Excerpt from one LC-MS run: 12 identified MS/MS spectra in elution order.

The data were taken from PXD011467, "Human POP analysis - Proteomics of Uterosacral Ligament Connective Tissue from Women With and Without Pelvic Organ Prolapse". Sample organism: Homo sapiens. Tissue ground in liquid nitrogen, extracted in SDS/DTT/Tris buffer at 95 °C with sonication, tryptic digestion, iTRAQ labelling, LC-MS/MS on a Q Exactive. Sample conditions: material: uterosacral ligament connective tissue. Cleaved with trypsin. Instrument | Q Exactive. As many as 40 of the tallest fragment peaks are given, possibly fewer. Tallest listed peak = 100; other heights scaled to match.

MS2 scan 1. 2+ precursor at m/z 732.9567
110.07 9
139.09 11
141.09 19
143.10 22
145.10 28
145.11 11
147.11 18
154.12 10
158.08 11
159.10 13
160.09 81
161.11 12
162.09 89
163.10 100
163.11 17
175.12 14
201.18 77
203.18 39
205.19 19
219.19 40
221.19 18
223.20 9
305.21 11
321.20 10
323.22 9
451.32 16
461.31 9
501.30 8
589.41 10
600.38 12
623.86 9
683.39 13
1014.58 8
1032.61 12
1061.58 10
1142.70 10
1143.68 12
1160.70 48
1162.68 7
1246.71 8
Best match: [iTRAQ8plex]-RGVPTQAK[iTRAQ8plex] (90%)
Mods: an iTRAQ 8-plex tag on the N-terminus and an iTRAQ 8-plex tag on K8; Calculated mass: 1463.9034 Da; Error: -3.1 ppm; Explained intensity: 7%; Bond coverage: 2 of 7; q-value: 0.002
Peak identities:
y1+: 451.32
b1+: 461.31
b2-NH3+: 501.30
a3+: 589.41
b3-NH3+: 600.38
b7+: 1014.58

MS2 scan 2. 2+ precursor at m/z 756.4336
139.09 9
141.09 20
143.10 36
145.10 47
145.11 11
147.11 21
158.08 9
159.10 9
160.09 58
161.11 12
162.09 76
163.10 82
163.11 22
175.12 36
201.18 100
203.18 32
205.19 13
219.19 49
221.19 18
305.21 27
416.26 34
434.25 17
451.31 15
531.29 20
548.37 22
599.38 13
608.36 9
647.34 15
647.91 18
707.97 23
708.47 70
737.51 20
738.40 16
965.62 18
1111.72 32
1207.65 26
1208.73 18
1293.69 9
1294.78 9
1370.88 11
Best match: [iTRAQ8plex]-EK[iTRAQ8plex]DDIQR (90%)
Mods: an iTRAQ 8-plex tag on the N-terminus and an iTRAQ 8-plex tag on K2; Calculated mass: 1510.8565 Da; Error: -2.5 ppm; Explained intensity: 10%; Bond coverage: 4 of 6; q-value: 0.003
Peak identities:
y1+: 175.12
y3+: 416.26
b1+: 434.25
y4+: 531.29

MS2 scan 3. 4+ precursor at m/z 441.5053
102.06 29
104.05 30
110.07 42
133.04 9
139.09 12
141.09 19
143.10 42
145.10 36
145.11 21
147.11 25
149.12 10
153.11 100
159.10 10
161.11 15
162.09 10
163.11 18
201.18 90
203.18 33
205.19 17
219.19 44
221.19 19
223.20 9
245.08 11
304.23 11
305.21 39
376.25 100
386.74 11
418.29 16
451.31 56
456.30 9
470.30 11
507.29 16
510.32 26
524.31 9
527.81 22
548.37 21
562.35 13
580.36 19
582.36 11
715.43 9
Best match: [iTRAQ8plex]-AMK[iTRAQ8plex]DEEK[iTRAQ8plex] (99%)
Mods: an iTRAQ 8-plex tag on the N-terminus, an iTRAQ 8-plex tag on K3 and an iTRAQ 8-plex tag on K7; Calculated mass: 1762.0063 Da; Error: -8.0 ppm; Explained intensity: 32%; Bond coverage: 6 of 6; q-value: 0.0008
Peak identities:
immonium E: 102.06
immonium M: 104.05
intact tag: 305.21
b1+: 376.25
y1+: 451.31
b3++: 470.30
b2+: 507.29
b4++: 527.81
y2-H2O+: 562.35
y2+: 580.36

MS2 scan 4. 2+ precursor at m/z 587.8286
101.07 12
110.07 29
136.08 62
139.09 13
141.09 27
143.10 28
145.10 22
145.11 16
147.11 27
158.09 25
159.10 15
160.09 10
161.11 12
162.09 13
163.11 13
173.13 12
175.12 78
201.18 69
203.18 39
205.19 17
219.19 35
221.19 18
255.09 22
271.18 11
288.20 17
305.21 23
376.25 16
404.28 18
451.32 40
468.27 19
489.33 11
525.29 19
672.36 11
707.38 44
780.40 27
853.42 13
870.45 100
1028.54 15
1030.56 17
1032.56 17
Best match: [iTRAQ8plex]-YGFQSLR (98%)
Mods: an iTRAQ 8-plex tag on the N-terminus; Calculated mass: 1173.6449 Da; Error: -1.9 ppm; Explained intensity: 31%; Bond coverage: 5 of 6; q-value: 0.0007
Peak identities:
immonium Q: 101.07
immonium Y: 136.08
y1-NH3+: 158.09
y1+: 175.12
y2-NH3+: 271.18
y2+: 288.20
intact tag: 305.21
b1+: 468.27
b2+: 525.29
b3+: 672.36
y6+: 707.38

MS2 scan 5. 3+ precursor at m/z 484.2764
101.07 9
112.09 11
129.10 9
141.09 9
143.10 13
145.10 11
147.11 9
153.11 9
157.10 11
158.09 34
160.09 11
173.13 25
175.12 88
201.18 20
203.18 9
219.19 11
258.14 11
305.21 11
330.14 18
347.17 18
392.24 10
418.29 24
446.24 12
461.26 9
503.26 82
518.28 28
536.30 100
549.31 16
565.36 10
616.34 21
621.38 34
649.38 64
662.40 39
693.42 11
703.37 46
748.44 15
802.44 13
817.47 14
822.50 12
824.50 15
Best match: [iTRAQ8plex]-SSGIVSLGVGDR (99%)
Mods: an iTRAQ 8-plex tag on the N-terminus; Calculated mass: 1449.8094 Da; Error: -1.4 ppm; Explained intensity: 70%; Bond coverage: 9 of 11; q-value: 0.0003
Peak identities:
immonium R-NH3: 112.09
int(GV-CO): 129.10
int(GV): 157.10
y1-NH3+: 158.09
y1+: 175.12
int(SGI): 258.14
y3-NH3+: 330.14
y3+: 347.17
b1+: 392.24
y4+: 446.24
b2-H2O+: 461.26
y5+: 503.26
b3-H2O+: 518.28
b3+: 536.30
y6+: 616.34
a4+: 621.38
b4+: 649.38
y7+: 703.37
b5+: 748.44
y8+: 802.44
b6-H2O+: 817.47

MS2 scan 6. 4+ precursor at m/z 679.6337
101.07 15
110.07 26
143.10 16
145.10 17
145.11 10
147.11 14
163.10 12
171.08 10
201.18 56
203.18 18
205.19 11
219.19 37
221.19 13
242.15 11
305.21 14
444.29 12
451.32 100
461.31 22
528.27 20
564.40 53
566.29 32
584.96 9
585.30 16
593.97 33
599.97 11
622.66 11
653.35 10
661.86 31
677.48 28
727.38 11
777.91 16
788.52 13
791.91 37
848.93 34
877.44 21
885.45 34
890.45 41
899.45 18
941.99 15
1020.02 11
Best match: [iTRAQ8plex]-RPPGRPGGGGEMENTLQLIK[iTRAQ8plex] (90%)
Mods: an iTRAQ 8-plex tag on the N-terminus and an iTRAQ 8-plex tag on K20; Calculated mass: 2714.5111 Da; Error: -2.0 ppm; Explained intensity: 56%; Bond coverage: 9 of 19; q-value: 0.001
Peak identities:
immonium Q: 101.07
int(LQ): 242.15
intact tag: 305.21
y1+: 451.32
b1+: 461.31
b13+++: 528.27
y2+: 564.40
b14+++: 566.29
b15+++: 599.97
b11-NH3++: 653.35
b11++: 661.86
y3+: 677.48
b12++: 727.38
y4-NH3+: 788.52
b13++: 791.91
b14++: 848.93
b15-H2O++: 890.45
b15++: 899.45
b17++: 1020.02

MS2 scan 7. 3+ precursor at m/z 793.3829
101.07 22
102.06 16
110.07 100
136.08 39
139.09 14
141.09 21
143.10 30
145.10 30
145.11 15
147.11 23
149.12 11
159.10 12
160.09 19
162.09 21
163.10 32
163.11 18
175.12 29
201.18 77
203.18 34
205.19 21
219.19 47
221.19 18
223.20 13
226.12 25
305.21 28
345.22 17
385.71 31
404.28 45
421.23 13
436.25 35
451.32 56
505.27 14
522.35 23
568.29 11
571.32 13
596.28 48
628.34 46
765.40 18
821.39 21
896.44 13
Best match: [iTRAQ8plex]-MC[Carbamidomethyl]PQLQQYEMHGPEGLR (99%)
Mods: an iTRAQ 8-plex tag on the N-terminus and carbamidomethylation on C2; Calculated mass: 2377.1284 Da; Error: -0.6 ppm; Explained intensity: 38%; Bond coverage: 9 of 16; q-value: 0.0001
Peak identities:
immonium Q: 101.07
immonium E: 102.06
immonium H: 110.07
immonium Y: 136.08
y1+: 175.12
y3+: 345.22
b1+: 436.25
a2+: 568.29
y5+: 571.32
b2+: 596.28
y6+: 628.34
y7+: 765.40
b4+: 821.39
y8+: 896.44

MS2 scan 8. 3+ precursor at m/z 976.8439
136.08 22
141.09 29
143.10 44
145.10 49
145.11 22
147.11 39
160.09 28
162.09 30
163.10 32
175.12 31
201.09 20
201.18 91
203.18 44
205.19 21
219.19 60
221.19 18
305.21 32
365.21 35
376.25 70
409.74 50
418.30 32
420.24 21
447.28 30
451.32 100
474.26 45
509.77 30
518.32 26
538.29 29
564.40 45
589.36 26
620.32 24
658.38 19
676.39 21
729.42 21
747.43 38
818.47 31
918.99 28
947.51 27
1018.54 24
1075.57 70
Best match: [iTRAQ8plex]-AAAASAAEAGIATTGTEDSDDALLK[iTRAQ8plex] (99%)
Mods: an iTRAQ 8-plex tag on the N-terminus and an iTRAQ 8-plex tag on K25; Calculated mass: 2927.5185 Da; Error: -2.9 ppm; Explained intensity: 40%; Bond coverage: 12 of 24; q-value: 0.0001
Peak identities:
intact tag: 305.21
b1+: 376.25
b2+: 447.28
y1+: 451.32
b3+: 518.32
y2+: 564.40
b4+: 589.36
b5-H2O+: 658.38
b5+: 676.39
b6-H2O+: 729.42
b6+: 747.43
b7+: 818.47
b8+: 947.51
b9+: 1018.54
b10+: 1075.57

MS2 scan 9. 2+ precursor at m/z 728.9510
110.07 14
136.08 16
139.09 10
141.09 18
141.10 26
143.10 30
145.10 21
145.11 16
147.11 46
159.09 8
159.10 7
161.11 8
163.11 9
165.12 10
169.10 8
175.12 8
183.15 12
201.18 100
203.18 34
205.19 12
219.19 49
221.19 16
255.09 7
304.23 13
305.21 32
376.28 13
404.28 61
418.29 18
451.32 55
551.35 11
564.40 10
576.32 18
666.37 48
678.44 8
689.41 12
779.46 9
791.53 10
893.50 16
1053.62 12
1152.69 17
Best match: [iTRAQ8plex]-VFDINLK[iTRAQ8plex] (99%)
Mods: an iTRAQ 8-plex tag on the N-terminus and an iTRAQ 8-plex tag on K7; Calculated mass: 1455.8911 Da; Error: -2.5 ppm; Explained intensity: 34%; Bond coverage: 6 of 6; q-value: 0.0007
Peak identities:
intact tag: 305.21
a1+: 376.28
b1+: 404.28
y1+: 451.32
b2+: 551.35
y2+: 564.40
b3+: 666.37
y3+: 678.44
b4+: 779.46
y4+: 791.53
b5+: 893.50
y6+: 1053.62

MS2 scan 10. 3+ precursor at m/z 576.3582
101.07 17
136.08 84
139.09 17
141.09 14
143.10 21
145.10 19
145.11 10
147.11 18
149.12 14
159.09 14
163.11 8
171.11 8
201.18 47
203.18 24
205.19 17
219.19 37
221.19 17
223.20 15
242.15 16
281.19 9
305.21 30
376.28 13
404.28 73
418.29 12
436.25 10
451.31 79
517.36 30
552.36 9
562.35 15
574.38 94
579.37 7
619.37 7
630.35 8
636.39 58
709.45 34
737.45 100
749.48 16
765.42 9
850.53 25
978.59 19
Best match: [iTRAQ8plex]-VLGYIQLGQK[iTRAQ8plex] (99%)
Mods: an iTRAQ 8-plex tag on the N-terminus and an iTRAQ 8-plex tag on K10; Calculated mass: 1726.0603 Da; Error: -4.3 ppm; Explained intensity: 68%; Bond coverage: 9 of 9; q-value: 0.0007
Peak identities:
immonium Q: 101.07
immonium Y: 136.08
int(LG): 171.11
int(IQ): 242.15
intact tag: 305.21
a1+: 376.28
b1+: 404.28
y1+: 451.31
b2+: 517.36
y2-NH3+: 562.35
b3+: 574.38
y2+: 579.37
y3-NH3+: 619.37
y3+: 636.39
a4+: 709.45
b4+: 737.45
y4+: 749.48
b5+: 850.53
b6+: 978.59

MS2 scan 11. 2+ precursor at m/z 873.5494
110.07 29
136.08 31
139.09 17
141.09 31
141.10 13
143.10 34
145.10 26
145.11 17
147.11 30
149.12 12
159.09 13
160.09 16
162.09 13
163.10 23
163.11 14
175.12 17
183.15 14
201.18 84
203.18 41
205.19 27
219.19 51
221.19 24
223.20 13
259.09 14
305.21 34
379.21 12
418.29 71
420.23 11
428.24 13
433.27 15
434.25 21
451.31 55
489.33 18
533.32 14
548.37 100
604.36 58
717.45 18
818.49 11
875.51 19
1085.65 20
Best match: [iTRAQ8plex]-LADLTGPIIPK[iTRAQ8plex] (99%)
Mods: an iTRAQ 8-plex tag on the N-terminus and an iTRAQ 8-plex tag on K11; Calculated mass: 1745.0912 Da; Error: -4.0 ppm; Explained intensity: 37%; Bond coverage: 9 of 10; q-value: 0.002
Peak identities:
intact tag: 305.21
b1+: 418.29
y1+: 451.31
b2+: 489.33
y2+: 548.37
b3+: 604.36
b4+: 717.45
b5+: 818.49
b6+: 875.51
b8+: 1085.65

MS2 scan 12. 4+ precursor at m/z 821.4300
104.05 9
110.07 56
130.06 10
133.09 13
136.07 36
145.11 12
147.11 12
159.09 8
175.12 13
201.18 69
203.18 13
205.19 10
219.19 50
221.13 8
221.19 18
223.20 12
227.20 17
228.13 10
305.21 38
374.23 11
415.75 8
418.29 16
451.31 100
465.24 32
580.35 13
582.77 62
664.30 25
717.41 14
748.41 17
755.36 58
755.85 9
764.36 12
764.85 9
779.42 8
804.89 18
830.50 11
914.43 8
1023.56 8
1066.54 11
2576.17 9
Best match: [iTRAQ8plex]-RMPC[Carbamidomethyl]AEDYLSVVLNQLC[Carbamidomethyl]VLHEK[iTRAQ8plex] (90%)
Mods: an iTRAQ 8-plex tag on the N-terminus, carbamidomethylation on C4, carbamidomethylation on C17 and an iTRAQ 8-plex tag on K22; Calculated mass: 3281.7184 Da; Error: -8.4 ppm; Explained intensity: 49%; Bond coverage: 8 of 21; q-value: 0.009
Peak identities:
immonium M: 104.05
immonium H: 110.07
immonium Y: 136.07
int(LN): 228.13
intact tag: 305.21
y4++: 415.75
y1+: 451.31
y2+: 580.35
b7++: 582.77
b8++: 664.30
y3+: 717.41
b10-NH3++: 755.85
b10++: 764.36
y10++: 779.42
b11-H2O++: 804.89
y4+: 830.50